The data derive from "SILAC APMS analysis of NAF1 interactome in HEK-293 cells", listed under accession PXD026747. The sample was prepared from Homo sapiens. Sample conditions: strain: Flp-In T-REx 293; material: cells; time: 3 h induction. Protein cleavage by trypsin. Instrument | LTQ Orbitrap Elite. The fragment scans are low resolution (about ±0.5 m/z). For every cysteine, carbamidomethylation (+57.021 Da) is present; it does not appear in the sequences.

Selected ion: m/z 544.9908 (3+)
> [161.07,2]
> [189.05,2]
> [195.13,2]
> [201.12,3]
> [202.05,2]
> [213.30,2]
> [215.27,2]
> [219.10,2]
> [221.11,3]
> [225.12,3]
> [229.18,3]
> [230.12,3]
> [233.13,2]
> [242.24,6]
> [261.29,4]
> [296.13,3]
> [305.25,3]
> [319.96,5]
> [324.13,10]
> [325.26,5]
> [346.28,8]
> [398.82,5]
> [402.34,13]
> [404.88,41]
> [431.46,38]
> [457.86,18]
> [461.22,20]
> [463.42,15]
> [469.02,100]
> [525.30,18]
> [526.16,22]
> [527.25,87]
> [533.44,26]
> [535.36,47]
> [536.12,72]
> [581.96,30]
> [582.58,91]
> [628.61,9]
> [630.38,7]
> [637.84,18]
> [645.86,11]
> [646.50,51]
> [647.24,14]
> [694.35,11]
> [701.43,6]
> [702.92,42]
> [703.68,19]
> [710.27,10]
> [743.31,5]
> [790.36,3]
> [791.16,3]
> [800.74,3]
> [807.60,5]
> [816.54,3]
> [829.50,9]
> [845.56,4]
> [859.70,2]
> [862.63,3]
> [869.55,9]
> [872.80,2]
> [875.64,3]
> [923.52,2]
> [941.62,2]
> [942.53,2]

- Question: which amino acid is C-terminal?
  Arginine (R)

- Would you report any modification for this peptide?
  Yep: a heavy SILAC label on R10 and a heavy SILAC label on R14.

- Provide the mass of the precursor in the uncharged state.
  1631.951 Da, which is the difference m/z − 1.00728 multiplied by 3.

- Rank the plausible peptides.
  EVLQNQLGIR[+6.0201]PPTR[+6.0201] (confidence 0.99)

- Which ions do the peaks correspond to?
  319.96 -> y5 2+, 404.88 -> y7 2+, 461.22 -> y8 2+, 525.30 -> y9 2+, 582.58 -> y10 2+, 646.50 -> y11 2+, 431.46 -> y11 3+, 702.92 -> y12 2+, 469.02 -> y12 3+, 229.18 -> b2, 324.13 -> b3-H2O, 201.12 -> a2

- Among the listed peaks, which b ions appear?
  b2.

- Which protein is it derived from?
  E3 ubiquitin-protein ligase HUWE1 (HUWE1, Q7Z6Z7), residues 2983 to 2996.